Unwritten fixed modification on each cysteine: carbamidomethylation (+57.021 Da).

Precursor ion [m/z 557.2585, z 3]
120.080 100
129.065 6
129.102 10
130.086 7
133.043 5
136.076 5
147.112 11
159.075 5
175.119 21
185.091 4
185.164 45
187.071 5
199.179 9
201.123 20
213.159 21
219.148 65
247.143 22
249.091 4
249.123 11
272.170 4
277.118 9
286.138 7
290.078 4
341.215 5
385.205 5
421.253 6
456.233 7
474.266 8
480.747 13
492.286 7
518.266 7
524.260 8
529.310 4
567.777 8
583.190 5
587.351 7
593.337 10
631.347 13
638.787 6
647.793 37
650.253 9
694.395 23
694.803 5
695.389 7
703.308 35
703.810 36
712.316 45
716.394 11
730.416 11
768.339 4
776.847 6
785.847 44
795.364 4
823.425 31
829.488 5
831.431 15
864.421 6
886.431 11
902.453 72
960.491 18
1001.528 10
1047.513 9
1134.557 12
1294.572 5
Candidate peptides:
1) VFECSSHETTAFVR (prob. 99%)
PTMs: only the fixed ones; Formula: C72H108N20O24S; Precursor error: -1.8 ppm; Explained intensity: 60%; Source protein: PAN domain protein (noah-2, Q9XUE5); Position in protein: 18-31; Neutral mass: 1668.754 Da; Residues whose order the peaks leave open: F12-V13
Interpreted peaks: 175.119 y1 | 421.253 y3 | 492.286 y4 | 593.337 y5 | 694.395 y6 | 823.425 y7 | 960.491 y8 | 480.747 y8 2+ | 1047.513 y9 | 524.260 y9 2+ | 1134.557 y10 | 567.777 y10 2+ | 1294.572 y11 | 647.793 y11 2+ | 712.316 y12 2+ | 785.847 y13 2+ | 247.143 b2 | 638.787 y11-H2O 2+ | 703.308 y12-H2O 2+ | 703.810 y12-NH3 2+ | 776.847 y13-H2O 2+ | 219.148 a2 | 249.123 internal-FE-CO | 277.118 internal-FE | 290.078 internal-EC | 120.080 imm. F | 133.043 imm. C(cam)

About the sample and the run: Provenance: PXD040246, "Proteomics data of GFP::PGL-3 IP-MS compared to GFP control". Sampled organism(s): Caenorhabditis elegans. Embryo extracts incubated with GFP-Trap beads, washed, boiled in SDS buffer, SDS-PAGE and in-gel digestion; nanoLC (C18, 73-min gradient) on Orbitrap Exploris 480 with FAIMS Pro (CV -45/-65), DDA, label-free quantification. Sample conditions: material: embryos; treatment: heat stress (26 °C); extract: GFP-Trap immunoprecipitation. Digestion of the proteins employed trypsin. The instrument was Orbitrap Exploris 480, and the fragmentation method was HCD.